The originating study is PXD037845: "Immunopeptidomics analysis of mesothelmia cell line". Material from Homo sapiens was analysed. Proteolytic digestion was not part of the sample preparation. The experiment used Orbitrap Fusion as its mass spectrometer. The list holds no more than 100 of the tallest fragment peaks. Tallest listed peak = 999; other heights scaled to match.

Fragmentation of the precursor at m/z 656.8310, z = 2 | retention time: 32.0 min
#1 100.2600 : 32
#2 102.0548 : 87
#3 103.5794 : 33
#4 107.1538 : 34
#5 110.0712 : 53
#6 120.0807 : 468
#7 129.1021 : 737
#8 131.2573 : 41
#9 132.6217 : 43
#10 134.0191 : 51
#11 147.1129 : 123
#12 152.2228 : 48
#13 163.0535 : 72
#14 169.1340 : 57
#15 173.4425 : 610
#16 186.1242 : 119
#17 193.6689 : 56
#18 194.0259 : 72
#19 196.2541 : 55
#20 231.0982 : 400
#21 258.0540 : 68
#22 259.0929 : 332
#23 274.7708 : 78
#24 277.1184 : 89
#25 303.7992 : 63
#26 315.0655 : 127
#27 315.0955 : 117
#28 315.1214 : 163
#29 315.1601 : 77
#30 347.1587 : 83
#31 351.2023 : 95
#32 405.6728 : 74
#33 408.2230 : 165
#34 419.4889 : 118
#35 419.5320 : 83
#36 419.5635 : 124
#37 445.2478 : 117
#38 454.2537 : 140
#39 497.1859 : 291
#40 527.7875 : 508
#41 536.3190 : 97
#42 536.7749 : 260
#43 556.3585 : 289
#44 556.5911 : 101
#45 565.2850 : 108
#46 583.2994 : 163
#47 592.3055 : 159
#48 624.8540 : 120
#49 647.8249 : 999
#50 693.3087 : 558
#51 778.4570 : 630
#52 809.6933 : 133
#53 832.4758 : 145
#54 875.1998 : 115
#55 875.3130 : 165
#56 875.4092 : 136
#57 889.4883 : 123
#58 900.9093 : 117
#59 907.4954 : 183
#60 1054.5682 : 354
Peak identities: y3+ = 351.2023; y4+ = 408.2230; y5+ = 536.3190; y7+ = 778.4570; y8+ = 907.4954; y8++ = 454.2537; y9+ = 1054.5682; y9++ = 527.7875; y10++ = 592.3055; b2+ = 259.0929; y8-H2O+ = 889.4883; y8-H2O++ = 445.2478; y10-H2O++ = 583.2994; b9-H2O++ = 536.7749; b10-H2O++ = 565.2850; a1+ = 102.0548; a2+ = 231.0982; prec-H2O++ = 647.8249; int(KG) = 186.1242; int(EF) = 277.1184; F immonium = 120.0807
Sequence: EEFEKNKGKGF
Probability: 0.99
Alternatives: -
Theoretical neutral mass: 1311.6459 Da | Cleavages seen: 7 of 10 | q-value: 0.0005 | Protein match: LIM and SH3 domain protein 1 (LASP1, Q14847) | Residues: 88-98